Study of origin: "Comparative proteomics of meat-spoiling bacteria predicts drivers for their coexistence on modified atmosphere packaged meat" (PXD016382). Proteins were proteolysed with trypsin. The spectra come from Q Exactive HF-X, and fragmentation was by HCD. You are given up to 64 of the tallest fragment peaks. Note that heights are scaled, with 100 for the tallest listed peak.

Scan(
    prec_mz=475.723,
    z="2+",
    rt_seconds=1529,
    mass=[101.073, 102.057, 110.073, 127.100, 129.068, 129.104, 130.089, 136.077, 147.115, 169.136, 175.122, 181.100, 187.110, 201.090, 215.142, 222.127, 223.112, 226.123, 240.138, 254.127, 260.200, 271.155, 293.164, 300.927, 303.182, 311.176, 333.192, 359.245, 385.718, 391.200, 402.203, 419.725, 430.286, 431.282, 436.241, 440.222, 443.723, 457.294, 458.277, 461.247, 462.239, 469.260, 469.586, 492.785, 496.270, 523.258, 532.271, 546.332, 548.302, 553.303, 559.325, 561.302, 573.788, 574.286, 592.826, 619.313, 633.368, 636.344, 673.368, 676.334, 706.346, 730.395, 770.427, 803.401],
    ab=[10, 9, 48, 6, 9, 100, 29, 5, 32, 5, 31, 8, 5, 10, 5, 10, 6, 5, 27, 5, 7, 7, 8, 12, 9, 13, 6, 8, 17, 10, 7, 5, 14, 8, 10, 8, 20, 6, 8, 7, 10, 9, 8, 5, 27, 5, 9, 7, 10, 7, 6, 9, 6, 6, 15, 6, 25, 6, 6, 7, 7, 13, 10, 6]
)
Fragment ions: {"y(1) +R": 175.122, "y(3) +SE": 391.200, "y(5) +DI": 619.313, "y(6) +S": 706.346, "y(7) +P": 803.401, "y(7)^2+": 402.203, "b(2)-64": 181.100, "precursor-64^2+": 443.723, "imm E": 102.057}
Leading candidate: M(ox)PSDISER, 90%
PTMs: oxidation on M1 | Elemental formula: C37H63N11O16S | Calculated monoisotopic mass: 949.4175 Da | Share of listed intensity explained: 13% | Protein's organism: Brochothrix thermosphacta | Precursor neutral mass: 949.431 Da